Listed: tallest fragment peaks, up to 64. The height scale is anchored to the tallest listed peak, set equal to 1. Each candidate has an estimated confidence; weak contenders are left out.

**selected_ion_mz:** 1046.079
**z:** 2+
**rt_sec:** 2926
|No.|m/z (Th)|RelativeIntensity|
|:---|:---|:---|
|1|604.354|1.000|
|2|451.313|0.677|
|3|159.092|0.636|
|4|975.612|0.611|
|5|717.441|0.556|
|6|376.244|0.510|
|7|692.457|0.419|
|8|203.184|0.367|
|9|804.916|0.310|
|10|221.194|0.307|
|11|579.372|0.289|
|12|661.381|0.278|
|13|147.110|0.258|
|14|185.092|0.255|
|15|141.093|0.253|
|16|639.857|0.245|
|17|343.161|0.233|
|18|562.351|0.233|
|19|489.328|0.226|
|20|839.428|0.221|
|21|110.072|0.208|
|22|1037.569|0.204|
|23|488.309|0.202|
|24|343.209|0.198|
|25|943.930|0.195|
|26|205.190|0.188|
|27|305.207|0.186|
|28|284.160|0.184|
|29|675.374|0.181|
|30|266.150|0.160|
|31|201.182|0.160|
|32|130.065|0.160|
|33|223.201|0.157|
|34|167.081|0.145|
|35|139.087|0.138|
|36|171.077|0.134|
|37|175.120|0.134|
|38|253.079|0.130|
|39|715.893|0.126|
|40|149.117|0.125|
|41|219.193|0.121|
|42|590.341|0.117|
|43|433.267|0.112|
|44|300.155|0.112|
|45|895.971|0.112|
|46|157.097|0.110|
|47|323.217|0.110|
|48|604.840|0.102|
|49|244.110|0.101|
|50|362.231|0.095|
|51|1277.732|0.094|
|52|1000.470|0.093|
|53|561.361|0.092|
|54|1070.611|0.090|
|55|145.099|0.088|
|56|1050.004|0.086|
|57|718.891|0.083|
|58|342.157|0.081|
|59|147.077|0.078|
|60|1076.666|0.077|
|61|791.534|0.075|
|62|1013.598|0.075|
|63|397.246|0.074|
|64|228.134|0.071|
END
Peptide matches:
  [iTRAQ8plex]-GALDIVVENTFREPAR, probable, 90%
Modified residues: an iTRAQ 8-plex tag on the N-terminus | Formula: C85[13C]7H151N26[15N]O28 | Matched intensity: 9% | Bond coverage: 5 of 15 | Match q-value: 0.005 | From protein: Beta-1,3-glucan binding protein (C7M84_011250, A0A423T1V1) | Protein positions: 946-961 | Precursor neutral mass: 2090.143 Da | Stretches of unproven order: L3-D4, I5-E13, P14-A15
Peak identities:
175.120	y1
343.209	y3
362.231	b1
433.267	b2
661.381	b4
715.893	y12^2+
1037.569	prec-17^2+

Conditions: The sample under study is from Penaeus vannamei. Recorded for this sample: material: hepatopancreas; treatment: white spot syndrome virus infection; time: 12 h post infection. Digest: trypsin. Mass spectrometer used: Q Exactive HF.